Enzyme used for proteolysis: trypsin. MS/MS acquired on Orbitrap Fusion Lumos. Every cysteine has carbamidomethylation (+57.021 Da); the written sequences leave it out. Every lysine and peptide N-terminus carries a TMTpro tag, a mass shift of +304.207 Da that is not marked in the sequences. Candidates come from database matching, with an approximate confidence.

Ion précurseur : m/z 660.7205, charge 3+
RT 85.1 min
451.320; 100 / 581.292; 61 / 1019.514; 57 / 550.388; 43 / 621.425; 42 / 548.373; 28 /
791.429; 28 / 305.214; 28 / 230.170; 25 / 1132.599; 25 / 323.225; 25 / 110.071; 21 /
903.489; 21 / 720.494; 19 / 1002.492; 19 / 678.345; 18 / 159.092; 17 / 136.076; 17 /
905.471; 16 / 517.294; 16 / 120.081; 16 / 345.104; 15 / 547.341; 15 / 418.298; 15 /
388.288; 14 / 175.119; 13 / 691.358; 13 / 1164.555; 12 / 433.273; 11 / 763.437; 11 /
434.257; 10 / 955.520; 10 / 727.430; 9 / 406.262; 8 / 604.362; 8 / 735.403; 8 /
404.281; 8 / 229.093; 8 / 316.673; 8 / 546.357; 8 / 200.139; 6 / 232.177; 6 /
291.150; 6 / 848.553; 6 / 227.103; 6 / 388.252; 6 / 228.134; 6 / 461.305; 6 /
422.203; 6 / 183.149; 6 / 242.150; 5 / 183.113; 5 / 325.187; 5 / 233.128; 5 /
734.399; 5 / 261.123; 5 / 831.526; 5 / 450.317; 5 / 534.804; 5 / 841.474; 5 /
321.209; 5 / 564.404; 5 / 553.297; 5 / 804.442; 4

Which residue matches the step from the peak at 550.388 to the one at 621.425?
Spacing 71.037 -> alanine (A), residue mass 71.037.

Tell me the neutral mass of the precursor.
1979.140 Da [(m/z − 1.00728) × 3].

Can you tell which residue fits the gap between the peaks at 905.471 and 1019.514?
It works out to 114.043, which fits asparagine (N) (residue mass 114.043).

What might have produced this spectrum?
M[Oxidation]EPLNNLQVAVK
Estimated confidence: 0.98

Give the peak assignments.
200.139,LN-CO internal
227.103,EP internal
228.134,LN internal
229.093,NN internal
242.150,LQ internal
305.214,cleaved tag
325.187,PLN internal
451.320,y1
517.294,b2-CH4SO
550.388,y2
553.297,a2
581.292,b2
621.425,y3
678.345,b3
720.494,y4
727.430,b4-CH4SO
763.437,a4
791.429,b4
831.526,y5-NH3
841.474,b5-CH4SO
848.553,y5
905.471,b5
955.520,b6-CH4SO
1002.492,b6-NH3
1019.514,b6
1132.599,b7

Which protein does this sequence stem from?
AP-1 complex subunit beta-1 (Ap1b1, O35643), residues 803 to 814 (other genes whose proteins hold it: 1).

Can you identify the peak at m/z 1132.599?
m/z 1132.599 = b7; the first 7 residues (MEPLNNL), charge 1+.